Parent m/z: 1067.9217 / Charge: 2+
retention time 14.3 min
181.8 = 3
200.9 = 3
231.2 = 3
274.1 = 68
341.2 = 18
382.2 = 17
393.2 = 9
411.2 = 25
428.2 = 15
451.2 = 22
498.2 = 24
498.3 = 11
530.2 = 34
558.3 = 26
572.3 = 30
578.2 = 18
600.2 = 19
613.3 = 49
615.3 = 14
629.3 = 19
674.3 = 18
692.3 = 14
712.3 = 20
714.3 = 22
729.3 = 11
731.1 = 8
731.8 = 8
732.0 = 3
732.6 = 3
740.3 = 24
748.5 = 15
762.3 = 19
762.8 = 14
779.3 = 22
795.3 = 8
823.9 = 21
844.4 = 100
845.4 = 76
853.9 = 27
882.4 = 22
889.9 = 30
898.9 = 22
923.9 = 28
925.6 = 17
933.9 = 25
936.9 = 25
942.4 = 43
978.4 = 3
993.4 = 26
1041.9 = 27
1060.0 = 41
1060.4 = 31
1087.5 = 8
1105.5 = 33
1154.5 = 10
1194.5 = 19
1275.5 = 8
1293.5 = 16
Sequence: NISENGNDPYSDDTDSASSF, strong, 90%
Elemental formula: C86H123N23O41
Monoisotopic mass: 2133.8247 Da
Explained intensity: 28%
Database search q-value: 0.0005
Cleavage: one end was not made by the enzyme
Ions assigned:
y4	411.2
y5	498.2
y6	613.3
y7	714.3
y11	1194.5
b5	558.3
b6	615.3
b7	729.3
b8	844.4
y4-H2O	393.2
b7-NH3	712.3
b10-NH3	1087.5
a5	530.2

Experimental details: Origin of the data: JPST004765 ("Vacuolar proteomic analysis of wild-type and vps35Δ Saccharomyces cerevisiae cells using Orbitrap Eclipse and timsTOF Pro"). organism=Saccharomyces cerevisiae. Sample details: strain: BY4741; material: isolated vacuoles; genotype: vps35 deletion; time: stationary phase. The digest was prepared with trypsin. MS2 resolution: low (0.5 m/z tolerance).